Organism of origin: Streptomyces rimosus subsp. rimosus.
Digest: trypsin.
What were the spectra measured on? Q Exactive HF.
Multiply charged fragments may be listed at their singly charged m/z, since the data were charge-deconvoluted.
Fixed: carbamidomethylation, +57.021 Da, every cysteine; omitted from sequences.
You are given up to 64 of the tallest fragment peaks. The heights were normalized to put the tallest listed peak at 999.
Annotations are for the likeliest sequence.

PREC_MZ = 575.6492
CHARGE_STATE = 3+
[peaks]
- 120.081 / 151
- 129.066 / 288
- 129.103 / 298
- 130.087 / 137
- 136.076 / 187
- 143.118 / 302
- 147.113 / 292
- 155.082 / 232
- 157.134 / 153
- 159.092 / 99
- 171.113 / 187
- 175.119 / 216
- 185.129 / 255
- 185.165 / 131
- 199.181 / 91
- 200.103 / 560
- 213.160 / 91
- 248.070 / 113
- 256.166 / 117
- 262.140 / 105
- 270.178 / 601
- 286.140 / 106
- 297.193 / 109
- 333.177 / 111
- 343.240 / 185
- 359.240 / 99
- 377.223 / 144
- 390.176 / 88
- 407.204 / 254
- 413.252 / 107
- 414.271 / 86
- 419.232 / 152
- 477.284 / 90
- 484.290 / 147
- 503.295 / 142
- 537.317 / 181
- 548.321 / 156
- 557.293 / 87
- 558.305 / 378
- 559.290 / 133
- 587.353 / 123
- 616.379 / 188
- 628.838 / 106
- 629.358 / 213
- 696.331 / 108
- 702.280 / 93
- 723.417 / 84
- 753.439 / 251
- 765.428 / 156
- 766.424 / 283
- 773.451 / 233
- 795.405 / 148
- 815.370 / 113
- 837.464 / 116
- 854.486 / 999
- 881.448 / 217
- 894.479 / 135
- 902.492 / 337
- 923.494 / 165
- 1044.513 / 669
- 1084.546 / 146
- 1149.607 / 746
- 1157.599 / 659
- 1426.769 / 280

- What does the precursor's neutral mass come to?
  Result 1723.926 Da; calc: (m/z − 1.00728) × 3.

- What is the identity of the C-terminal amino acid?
  K, lysine.

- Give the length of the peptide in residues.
  Residues: 18.

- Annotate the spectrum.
  b_2 (129.066) | y_1-H2O (129.103) | y_1-NH3 (130.087) | immonium Y (136.076) | y_1 (147.113) | b_3 (200.103) | y_4 (414.271) | y_12^2+ (628.838) | y_7 (629.358) | y_8 (766.424) | y_9 (881.448) | y_10 (1044.513) | y_11 (1157.599) | y_14 (1426.769)

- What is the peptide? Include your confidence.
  {"AGAVGLVLYDHSGAAPVK": "firm"}

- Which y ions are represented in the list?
  y1, y4, y7, y8, y9, y10, y11, y12 and y14.